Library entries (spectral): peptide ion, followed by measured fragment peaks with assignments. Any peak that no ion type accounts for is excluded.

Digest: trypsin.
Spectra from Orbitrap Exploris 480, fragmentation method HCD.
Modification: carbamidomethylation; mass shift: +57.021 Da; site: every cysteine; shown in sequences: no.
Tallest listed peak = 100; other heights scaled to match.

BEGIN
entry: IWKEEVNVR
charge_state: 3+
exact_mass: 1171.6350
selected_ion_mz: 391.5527
Product m/z|Relative intensity (%)|assignment
159.091|85.0|W immonium
175.118|57.6|y(1)
272.173|17.2|a(2)
388.230|19.8|y(3)
437.241|22.2|y(7)^2
487.298|13.1|y(4)
616.337|26.0|y(5)
745.381|100.0|y(6)
873.475|19.6|y(7)
END
ID confidence: almost certain, 99%

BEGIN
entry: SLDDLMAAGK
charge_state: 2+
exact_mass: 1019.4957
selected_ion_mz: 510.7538
Product m/z|Relative intensity (%)|assignment
129.101|35.9|y(1)-H2O
130.085|8.3|y(1)-NH3
147.112|14.8|y(1)
173.127|100.0|a(2)
186.122|5.1|y(2)-H2O
187.106|10.8|y(2)-NH3
201.122|21.1|b(2)
204.133|12.3|y(2)
229.118|4.7|internal LD
275.170|13.6|y(3)
344.142|13.0|internal LDD
346.207|10.8|y(4)
477.247|8.7|y(5)
590.330|4.8|y(6)
705.354|6.5|y(7)
820.378|21.9|y(8)
END
ID confidence: almost certain, 99%